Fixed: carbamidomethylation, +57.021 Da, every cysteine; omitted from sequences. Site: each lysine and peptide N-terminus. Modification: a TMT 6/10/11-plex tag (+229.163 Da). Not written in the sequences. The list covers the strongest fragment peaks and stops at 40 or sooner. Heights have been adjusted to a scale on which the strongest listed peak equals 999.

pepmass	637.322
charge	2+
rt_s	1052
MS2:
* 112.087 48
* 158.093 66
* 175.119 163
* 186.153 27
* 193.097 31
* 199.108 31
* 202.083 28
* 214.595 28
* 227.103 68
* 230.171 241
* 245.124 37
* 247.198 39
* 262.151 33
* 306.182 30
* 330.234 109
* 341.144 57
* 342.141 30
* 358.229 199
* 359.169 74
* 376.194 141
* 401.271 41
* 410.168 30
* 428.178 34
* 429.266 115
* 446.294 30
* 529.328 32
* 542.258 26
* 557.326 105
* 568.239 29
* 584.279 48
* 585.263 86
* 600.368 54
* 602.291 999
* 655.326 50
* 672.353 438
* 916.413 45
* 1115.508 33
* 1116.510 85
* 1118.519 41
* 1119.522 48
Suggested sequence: QAQDPENSR
Conf.: 0.99
PTMs: only the fixed ones; Calculated monoisotopic mass: 1272.6261 Da; Bond coverage: 7 of 8; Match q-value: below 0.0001; Protein: Single-pass membrane and coiled-coil domain-containing protein 1 (Smco1, Q8CEZ1); Taxon: Mus musculus
Ions assigned:
imm R-NH3	112.09
y1-NH3	158.09
y1	175.12
int(PE-CO)	199.11
int(NS)	202.08
int(PE)	227.10
intact tag	230.17
y2-NH3	245.12
y2	262.15
a1	330.23
int(QDP)	341.14
b1	358.23
y3	376.19
a2	401.27
int(PENS)	428.18
b2	429.27
a3	529.33
b3	557.33
y5-H2O	584.28
y5-NH3	585.26
y5	602.29
b4-NH3	655.33
b4	672.35
y8	916.41

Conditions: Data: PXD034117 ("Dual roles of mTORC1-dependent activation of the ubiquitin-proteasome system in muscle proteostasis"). The sample derives from Mus musculus. Sample details: material: skeletal muscle. Protease for the digest: trypsin. The data come from Q Exactive HF.